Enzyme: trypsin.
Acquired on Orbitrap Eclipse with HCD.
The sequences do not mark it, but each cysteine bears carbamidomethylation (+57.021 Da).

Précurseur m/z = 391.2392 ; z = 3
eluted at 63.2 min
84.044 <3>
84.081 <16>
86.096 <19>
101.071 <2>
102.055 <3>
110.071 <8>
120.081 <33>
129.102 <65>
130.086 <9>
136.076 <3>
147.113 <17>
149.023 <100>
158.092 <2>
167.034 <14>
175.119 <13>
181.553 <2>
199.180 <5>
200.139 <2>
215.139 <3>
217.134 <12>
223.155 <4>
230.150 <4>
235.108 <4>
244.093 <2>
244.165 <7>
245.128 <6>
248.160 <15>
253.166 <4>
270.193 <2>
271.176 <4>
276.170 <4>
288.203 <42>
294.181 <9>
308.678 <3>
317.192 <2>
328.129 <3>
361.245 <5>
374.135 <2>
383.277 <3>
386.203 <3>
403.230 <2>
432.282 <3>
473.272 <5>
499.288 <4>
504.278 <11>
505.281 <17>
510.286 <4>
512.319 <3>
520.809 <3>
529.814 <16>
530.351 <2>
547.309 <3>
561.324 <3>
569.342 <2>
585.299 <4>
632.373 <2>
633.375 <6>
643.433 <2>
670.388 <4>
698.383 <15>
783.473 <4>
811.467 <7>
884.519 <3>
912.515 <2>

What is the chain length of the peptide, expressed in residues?
10 residues in total.

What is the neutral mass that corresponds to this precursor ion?
Taking the proton mass 1.00728 off the m/z and then multiplying by 3 gives 1170.696 Da.

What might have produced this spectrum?
1. LLRLEGELTK [99%]

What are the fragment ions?
- 84.044: immonium E-H2O
- 84.081: immonium K-NH3
- 86.096: immonium L/I
- 102.055: immonium E
- 129.102: y1-H2O
- 130.086: y1-NH3
- 147.113: y1
- 199.180: a2
- 230.150: y2-H2O
- 248.160: y2
- 361.245: y3
- 383.277: b3
- 473.272: y8^2
- 520.809: y9-H2O^2
- 529.814: y9^2
- 547.309: y5
- 783.473: a7
- 811.467: b7
Probably mixed in: KQELLEALTK, 3+, precursor 391.57. Ions: b3 386.203, y4 432.282, b4 499.288, y5 561.324